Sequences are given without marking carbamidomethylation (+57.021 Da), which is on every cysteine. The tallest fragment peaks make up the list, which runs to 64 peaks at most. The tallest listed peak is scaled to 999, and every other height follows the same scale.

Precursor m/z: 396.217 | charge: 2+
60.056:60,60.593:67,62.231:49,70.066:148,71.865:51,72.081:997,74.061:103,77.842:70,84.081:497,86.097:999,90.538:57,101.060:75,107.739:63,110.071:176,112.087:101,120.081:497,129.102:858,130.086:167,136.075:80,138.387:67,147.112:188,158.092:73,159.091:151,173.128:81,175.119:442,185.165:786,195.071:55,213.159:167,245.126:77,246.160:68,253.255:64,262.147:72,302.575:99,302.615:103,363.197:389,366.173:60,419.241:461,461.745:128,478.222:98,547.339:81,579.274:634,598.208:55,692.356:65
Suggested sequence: VLTDTSR [very high, 99%]
Elemental formula: C32H58N10O13 | Monoisotopic mass: 790.4185 Da | Matched intensity: 52% | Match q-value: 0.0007 | Source protein: Catalase (ASPBRDRAFT_130627, A0A1L9UD77) | Residues: 117-123 | Protein's organism: Aspergillus brasiliensis | Neutral mass: 790.419 Da | Residues the ladder does not order: none
Explained peaks:
175.119	y1 +R
262.147	y2 +S
363.197	y3 +T
478.222	y4 +D
579.274	y5 +T
692.356	y6 +L
213.159	b2 +VL
158.092	y1-NH3
245.126	y2-NH3
185.165	a2
72.081	imm(V)
74.061	imm(T)
86.097	imm(L/I)
112.087	imm(R-NH3)

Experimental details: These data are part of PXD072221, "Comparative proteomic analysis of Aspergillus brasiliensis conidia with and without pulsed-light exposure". Source organism: Aspergillus brasiliensis CBS 101740. Proteins briefly migrated in SDS-PAGE, excised as a single band, cysteines alkylated, trypsin digested; label-free LC-MS/MS on a Q Exactive HF. Sample details: strain: CBS 101740; material: conidia; treatment: untreated control; dose: 0 J/cm2. Proteins were digested with trypsin. The data come from Q Exactive HF.